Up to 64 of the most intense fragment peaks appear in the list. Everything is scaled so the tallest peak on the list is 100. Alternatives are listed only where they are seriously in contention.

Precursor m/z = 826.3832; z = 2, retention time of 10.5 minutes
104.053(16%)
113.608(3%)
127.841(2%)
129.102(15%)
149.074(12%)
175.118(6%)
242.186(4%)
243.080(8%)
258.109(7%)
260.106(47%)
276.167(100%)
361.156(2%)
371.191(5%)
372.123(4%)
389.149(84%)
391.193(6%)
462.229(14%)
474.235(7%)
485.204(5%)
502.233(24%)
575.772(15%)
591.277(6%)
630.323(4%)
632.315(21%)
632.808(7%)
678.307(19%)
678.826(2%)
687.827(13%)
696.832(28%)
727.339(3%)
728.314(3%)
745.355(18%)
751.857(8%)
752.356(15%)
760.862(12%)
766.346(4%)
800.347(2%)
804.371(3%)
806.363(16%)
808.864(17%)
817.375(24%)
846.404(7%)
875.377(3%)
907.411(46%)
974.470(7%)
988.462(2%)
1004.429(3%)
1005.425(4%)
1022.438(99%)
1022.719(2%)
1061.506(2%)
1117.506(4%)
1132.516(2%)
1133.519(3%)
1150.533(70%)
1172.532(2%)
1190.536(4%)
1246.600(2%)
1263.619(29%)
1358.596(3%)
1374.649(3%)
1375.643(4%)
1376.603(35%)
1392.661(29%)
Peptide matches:
* MQELKDTQSEADTR (high, 99%)
Modified residues: none; Chemical formula: C65H110N20O28S; Share of listed intensity explained: 91%; Bond coverage: 13 of 13; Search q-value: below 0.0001; Protein: GTP cyclohydrolase FolE2 (folE2, B2ULP4); Location: 1-14; Observed mass: 1650.752 Da; Order not shown by the fragments: none
Ions assigned: 104.053 immonium M, 175.118 y1, 242.186 LK internal, 243.080 b2-NH3, 258.109 QE internal, 260.106 b2, 276.167 y2, 361.156 a3, 371.191 QEL internal, 372.123 b3-NH3, 389.149 b3, 391.193 y3, 462.229 y4, 474.235 a4, 485.204 b4-NH3, 502.233 b4, 575.772 y10²⁺, 591.277 y5, 630.323 b5, 632.315 y11²⁺, 678.307 y6, 687.827 y12-H2O²⁺, 696.832 y12²⁺, 727.339 b6-H2O, 745.355 b6, 751.857 y13-H2O²⁺, 752.356 y13-NH3²⁺, 760.862 y13²⁺, 806.363 y7, 817.375 parent-H2O²⁺, 846.404 b7, 907.411 y8, 974.470 b8, 1004.429 y9-H2O, 1022.438 y9, 1132.516 y10-H2O, 1150.533 y10, 1172.532 b10-H2O, 1190.536 b10, 1246.600 y11-NH3, 1263.619 y11, 1358.596 b12-H2O, 1374.649 y12-H2O, 1375.643 y12-NH3, 1376.603 b12, 1392.661 y12

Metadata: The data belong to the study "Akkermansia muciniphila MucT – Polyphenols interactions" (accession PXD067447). Organism(s): Akkermansia muciniphila ATCC BAA-835. The sample: strain: MucT (ATCC BAA-835); material: cells; medium: basal medium; treatment: vehicle control; time: 12 h. Proteins were proteolysed with trypsin. Fragment spectra were generated by HCD and measured on Orbitrap Exploris 480.